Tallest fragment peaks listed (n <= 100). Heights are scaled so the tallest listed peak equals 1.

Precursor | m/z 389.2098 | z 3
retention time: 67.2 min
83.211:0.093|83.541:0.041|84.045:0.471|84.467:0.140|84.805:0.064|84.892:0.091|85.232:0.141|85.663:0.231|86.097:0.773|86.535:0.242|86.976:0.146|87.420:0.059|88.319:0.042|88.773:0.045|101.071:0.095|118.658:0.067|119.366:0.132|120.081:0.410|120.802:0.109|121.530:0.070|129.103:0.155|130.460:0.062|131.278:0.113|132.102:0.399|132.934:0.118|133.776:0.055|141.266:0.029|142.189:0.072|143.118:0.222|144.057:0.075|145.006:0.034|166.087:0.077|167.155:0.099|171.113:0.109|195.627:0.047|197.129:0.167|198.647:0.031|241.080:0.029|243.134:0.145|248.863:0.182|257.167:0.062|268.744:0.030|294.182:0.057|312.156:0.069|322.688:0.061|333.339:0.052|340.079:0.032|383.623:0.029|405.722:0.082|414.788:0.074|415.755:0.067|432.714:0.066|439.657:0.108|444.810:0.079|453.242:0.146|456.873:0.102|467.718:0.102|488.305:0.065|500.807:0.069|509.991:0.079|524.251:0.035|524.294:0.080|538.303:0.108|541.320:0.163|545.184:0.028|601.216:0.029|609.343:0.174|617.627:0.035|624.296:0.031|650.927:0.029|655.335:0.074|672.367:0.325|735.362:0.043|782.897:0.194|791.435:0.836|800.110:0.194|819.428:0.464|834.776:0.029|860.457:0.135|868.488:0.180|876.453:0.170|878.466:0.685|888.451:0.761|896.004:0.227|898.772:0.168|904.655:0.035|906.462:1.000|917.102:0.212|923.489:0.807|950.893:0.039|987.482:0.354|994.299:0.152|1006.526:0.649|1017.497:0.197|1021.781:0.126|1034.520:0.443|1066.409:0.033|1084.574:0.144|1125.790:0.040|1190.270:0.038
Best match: RVREMFSQL
Certainty: very strong, 98%
Next best: none found
Calculated mass: 1164.6074 Da; Error: +0.2 ppm; Matched intensity: 48%; Bonds covered: 5 of 8; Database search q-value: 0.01; Organism: Homo sapiens; Precursor neutral mass: 1164.608 Da
Assignments:
84.045 imm E-H2O
86.097 imm L/I
101.071 imm Q
120.081 b2-NH3++
132.102 y1
243.134 y2-NH3
524.294 b4-NH3
541.320 b4
655.335 b5-NH3
672.367 b5
791.435 a6
819.428 b6
878.466 a7
888.451 b7-H2O
906.462 b7
1006.526 a8
1017.497 b8-NH3
1034.520 b8

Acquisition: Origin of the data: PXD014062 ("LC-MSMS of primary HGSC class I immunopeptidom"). organism=Homo sapiens. Survey of the MHC class I immunopeptidome of primary high-grade serous ovarian cancer tumors to find tumor-specific antigens, including those from non-exonic and aberrantly expressed sequences. Each tumor was analysed separately, with some tumors injected twice; there are no treatment or control groups. Sample details: material: ovarian tumor tissue; clinical group: high-grade serous ovarian carcinoma; extract: MHC class I immunoprecipitated peptides (W6/32). Enzyme: none (no digestion step). Data were collected on Q Exactive HF.